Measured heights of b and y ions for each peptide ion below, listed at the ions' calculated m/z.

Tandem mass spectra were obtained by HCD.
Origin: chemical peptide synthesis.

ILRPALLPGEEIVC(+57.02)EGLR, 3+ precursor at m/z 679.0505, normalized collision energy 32
#1 175.119[10] y1
#2 227.175[1] b2
#3 288.203[3] y2
#4 317.652[4] y5²⁺
#5 332.729[2] b6²⁺
#6 345.224[19] y3
#7 367.187[4] y6²⁺
#8 383.277[11] b3
#9 389.271[4] b7²⁺
#10 423.729[1] y7²⁺
#11 437.797[2] b8²⁺
#12 466.308[1] b9²⁺
#13 474.267[15] y4
#14 530.829[3] b10²⁺
#15 551.366[7] b5
#16 595.351[6] b11²⁺
#17 629.808[40] y11²⁺
#18 634.298[60] y5
#19 651.893[2] b12²⁺
#20 664.450[46] b6
#21 686.350[2] y12²⁺
#22 733.366[70] y6
#23 777.535[100] b7
#24 846.450[24] y7
#25 931.609[4] b9
#26 975.493[15] y8
#27 1060.651[7] b10
#28 1104.535[5] y9
#29 1161.557[12] y10
#30 1189.694[19] b11
#31 1258.610[12] y11
#32 1302.778[3] b12

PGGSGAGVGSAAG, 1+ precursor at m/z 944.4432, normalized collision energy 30
#1 212.103[22] b3
#2 299.135[31] b4
#3 427.194[59] b6
#4 484.215[53] b7
#5 518.257[21] y7
#6 583.283[100] b8
#7 640.305[30] b9
#8 727.337[30] b10
#9 798.374[26] b11
#10 869.411[53] b12

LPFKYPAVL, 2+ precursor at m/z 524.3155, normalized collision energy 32
#1 132.102[61] y1
#2 211.144[23] b2
#3 231.170[43] y2
#4 325.189[1] b5²⁺
#5 358.213[6] b3
#6 373.715[12] b6²⁺
#7 399.260[36] y4
#8 409.234[28] b7²⁺
#9 458.768[11] b8²⁺
#10 467.773[100] y8²⁺
#11 486.307[17] b4
#12 562.324[17] y5
#13 649.371[34] b5
#14 690.419[17] y6
#15 746.424[4] b6
#16 817.461[98] b7
#17 837.487[32] y7
#18 916.529[35] b8
#19 934.540[20] y8

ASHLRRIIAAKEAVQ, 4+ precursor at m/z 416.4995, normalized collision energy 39
#1 147.076[93] y1
#2 159.076[10] b2
#3 246.145[5] y2
#4 296.135[17] b3
#5 317.182[2] y3
#6 361.214[26] b6²⁺
#7 406.591[2] b11³⁺
#8 417.756[12] b7²⁺
#9 418.926[5] y11³⁺
#10 449.605[26] b12³⁺
#11 473.284[48] b13³⁺
#12 474.299[26] b8²⁺
#13 502.307[5] y13³⁺
#14 509.817[55] b9²⁺
#15 545.336[64] b10²⁺
#16 609.383[100] b11²⁺
#17 673.904[45] b12²⁺
#18 709.423[12] b13²⁺
#19 1018.627[5] b9
#20 1089.664[10] b10

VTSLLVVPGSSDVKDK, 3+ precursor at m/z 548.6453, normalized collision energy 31
#1 147.113[4] y1
#2 201.123[30] b2
#3 262.140[4] y2
#4 288.155[2] b3
#5 390.235[5] y3
#6 401.239[4] b4
#7 466.738[68] y9²⁺
#8 489.303[6] y4
#9 514.324[11] b5
#10 516.272[12] y10²⁺
#11 604.330[2] y5
#12 613.392[7] b6
#13 622.348[3] y12²⁺
#14 691.362[3] y6
#15 722.406[3] y14²⁺
#16 772.930[2] y15²⁺
#17 778.394[5] y7
#18 835.416[13] y8
#19 932.468[100] y9
#20 1031.537[15] y10
#21 1130.605[6] y11

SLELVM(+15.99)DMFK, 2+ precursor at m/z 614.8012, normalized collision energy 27
#1 147.113[12] y1
#2 201.123[100] b2
#3 294.181[13] y2
#4 330.166[57] b3
#5 393.680[10] y6²⁺
#6 425.222[9] y3
#7 443.250[15] b4
#8 450.222[3] y7²⁺
#9 514.743[4] y8²⁺
#10 540.249[16] y4
#11 542.318[4] b5
#12 571.285[3] y9²⁺
#13 687.284[48] y5
#14 786.352[67] y6
#15 804.381[1] b7
#16 899.437[72] y7
#17 1028.479[94] y8

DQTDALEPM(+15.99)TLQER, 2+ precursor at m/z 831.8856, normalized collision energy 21
#1 175.119[2] y1
#2 244.093[11] b2
#3 304.162[2] y2
#4 345.140[4] b3
#5 432.220[7] y3
#6 460.167[7] b4
#7 531.205[14] b5
#8 545.304[2] y4
#9 644.289[21] b6
#10 646.352[3] y5
#11 710.343[7] y12²⁺
#12 773.331[43] b7
#13 890.440[100] y7
#14 1019.483[35] y8
#15 1132.567[15] y9
#16 1203.604[6] y10
#17 1231.551[2] b11
#18 1318.631[5] y11
#19 1419.678[3] y12

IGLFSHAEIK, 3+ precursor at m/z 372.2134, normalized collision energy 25
#1 147.113[22] y1
#2 171.113[26] b2
#3 260.197[35] y2
#4 299.171[11] y5²⁺
#5 342.687[14] y6²⁺
#6 389.239[4] y3
#7 416.222[63] y7²⁺
#8 460.277[16] y4
#9 472.764[18] y8²⁺
#10 501.274[100] y9²⁺
#11 597.336[17] y5
#12 684.367[42] y6
#13 831.436[35] y7
#14 855.436[7] b8

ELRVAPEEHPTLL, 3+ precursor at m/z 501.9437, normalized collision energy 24
#1 132.102[81] y1
#2 245.186[6] y2
#3 285.174[2] b5²⁺
#4 333.700[2] b6²⁺
#5 443.286[3] y4
#6 468.245[13] y8²⁺
#7 498.303[2] b4
#8 531.272[15] b9²⁺
#9 569.341[14] b5
#10 579.799[2] b10²⁺
#11 630.323[56] b11²⁺
#12 686.865[100] b12²⁺
#13 709.388[2] y6
#14 795.436[2] b7
#15 838.430[2] y7
#16 924.479[3] b8
#17 935.483[5] y8
#18 1061.537[4] b9

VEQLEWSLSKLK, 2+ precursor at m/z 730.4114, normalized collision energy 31
#1 147.113[22] y1
#2 229.118[55] b2
#3 260.197[22] y2
#4 357.177[93] b3
#5 388.292[15] y3
#6 431.263[4] y7²⁺
#7 470.261[18] b4
#8 475.324[29] y4
#9 495.785[3] y8²⁺
#10 552.327[4] y9²⁺
#11 588.408[20] y5
#12 599.304[16] b5
#13 616.356[43] y10²⁺
#14 675.440[58] y6
#15 680.877[37] y11²⁺
#16 785.383[6] b6
#17 861.519[95] y7
#18 872.415[4] b7
#19 985.499[2] b8
#20 990.562[100] y8
#21 1072.531[2] b9
#22 1103.646[71] y9
#23 1200.626[2] b10
#24 1231.704[36] y10
#25 1313.710[7] b11
#26 1360.747[7] y11

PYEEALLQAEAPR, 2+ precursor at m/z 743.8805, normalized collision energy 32
#1 175.119[13] y1
#2 261.123[75] b2
#3 272.172[24] y2
#4 343.209[40] y3
#5 390.166[61] b3
#6 472.251[16] y4
#7 519.209[43] b4
#8 543.289[42] y5
#9 590.246[44] b5
#10 671.347[78] y6
#11 695.354[2] y12²⁺
#12 703.330[31] b6
#13 784.431[100] y7
#14 816.414[8] b7
#15 897.515[73] y8
#16 944.472[3] b8
#17 968.552[65] y9
#18 1015.509[2] b9
#19 1097.595[59] y10
#20 1144.552[2] b10
#21 1215.589[2] b11
#22 1226.638[94] y11
#23 1389.701[30] y12

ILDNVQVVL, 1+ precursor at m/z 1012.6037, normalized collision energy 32
#1 227.175[23] b2
#2 231.170[22] y2
#3 456.245[46] b4
#4 458.297[12] y4
#5 555.314[100] b5
#6 683.372[37] b6
#7 782.441[37] b7

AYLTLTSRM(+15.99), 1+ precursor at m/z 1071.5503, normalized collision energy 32
#1 166.053[8] y1
#2 235.108[31] b2
#3 348.192[29] b3
#4 449.239[56] b4
#5 562.324[22] b5
#6 663.371[31] b6
#7 906.504[100] b8